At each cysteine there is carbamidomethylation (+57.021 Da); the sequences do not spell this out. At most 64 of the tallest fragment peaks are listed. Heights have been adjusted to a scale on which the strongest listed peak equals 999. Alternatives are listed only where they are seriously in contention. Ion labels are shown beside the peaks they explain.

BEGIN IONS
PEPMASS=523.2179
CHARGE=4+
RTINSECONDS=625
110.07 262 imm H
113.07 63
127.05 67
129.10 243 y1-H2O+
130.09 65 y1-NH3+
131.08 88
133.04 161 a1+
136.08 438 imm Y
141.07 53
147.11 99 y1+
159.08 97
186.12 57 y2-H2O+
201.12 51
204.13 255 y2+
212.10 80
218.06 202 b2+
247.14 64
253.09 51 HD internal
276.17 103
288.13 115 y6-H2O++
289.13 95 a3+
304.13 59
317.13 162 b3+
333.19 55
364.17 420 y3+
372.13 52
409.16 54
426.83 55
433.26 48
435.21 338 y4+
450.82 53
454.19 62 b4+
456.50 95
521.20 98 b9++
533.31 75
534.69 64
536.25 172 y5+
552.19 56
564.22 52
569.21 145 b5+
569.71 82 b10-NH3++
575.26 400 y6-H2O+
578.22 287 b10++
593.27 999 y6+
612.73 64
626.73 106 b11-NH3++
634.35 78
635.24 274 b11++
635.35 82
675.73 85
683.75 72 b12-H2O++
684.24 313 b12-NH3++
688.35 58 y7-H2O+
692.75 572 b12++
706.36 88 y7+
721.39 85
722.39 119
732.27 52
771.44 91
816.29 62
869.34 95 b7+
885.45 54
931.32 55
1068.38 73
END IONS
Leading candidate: CGVHDYHGDNNDLGTACGK
Match probability: 0.99
PTMs: only the fixed ones; Theoretical neutral mass: 2088.8378 Da; Explained intensity: 75%; Bonds covered: 15 of 18; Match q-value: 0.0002; Species: Plasmodium falciparum; Measured neutral mass: 2088.842 Da
Probable second peptide in the scan: GTYSTTVTGR, 2+, precursor 521.76. Ions: b2+ 159.08, y3+ 333.19, y5+ 533.31, y6+ 634.35, y7+ 721.39

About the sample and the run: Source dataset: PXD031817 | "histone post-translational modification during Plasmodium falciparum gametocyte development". The material is from Plasmodium falciparum 3D7. Sample conditions: strain: 3D7; material: gametocytes; extract: acid-extracted histones, in-gel digest. The digestion used trypsin. The peptides were measured on Q Exactive Plus.